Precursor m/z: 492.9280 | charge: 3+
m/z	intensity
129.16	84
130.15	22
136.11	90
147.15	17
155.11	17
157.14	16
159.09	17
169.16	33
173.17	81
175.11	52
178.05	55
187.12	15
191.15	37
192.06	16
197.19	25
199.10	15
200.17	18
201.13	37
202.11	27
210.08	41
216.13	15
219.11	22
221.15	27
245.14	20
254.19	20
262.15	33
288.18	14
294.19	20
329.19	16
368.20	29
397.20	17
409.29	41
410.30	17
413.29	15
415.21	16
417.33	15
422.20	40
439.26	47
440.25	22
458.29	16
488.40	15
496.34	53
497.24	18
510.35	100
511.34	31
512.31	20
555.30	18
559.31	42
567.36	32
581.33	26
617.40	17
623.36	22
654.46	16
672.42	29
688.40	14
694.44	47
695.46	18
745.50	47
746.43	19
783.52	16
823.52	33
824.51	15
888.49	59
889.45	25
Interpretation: AKEEPVEALTFSR (confident, 99%)
Chemical formula: C65H105N17O22 | Theoretical neutral mass: 1475.7620 Da | Precursor error: +0.1 ppm | Bonds covered: 11 of 12 | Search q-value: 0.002 | Precursor neutral mass: 1475.762 Da | Peptide ends: one end was not made by the enzyme | Stretches of unproven order: A1-K2
Labelled peaks: 175.11 = y1; 262.15 = y2; 409.29 = y3; 510.35 = y4; 623.36 = y5; 694.44 = y6; 823.52 = y7; 200.17 = b2; 329.19 = b3; 458.29 = b4; 555.30 = b5; 654.46 = b6; 783.52 = b7; 157.14 = y1-H2O; 245.14 = y2-NH3; 511.34 = y4 M+1; 695.46 = y6 M+1; 824.51 = y7 M+1

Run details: Digestion protease: trypsin. Fragmentation | HCD. Low-resolution MS/MS; allow 0.5 m/z on fragment masses.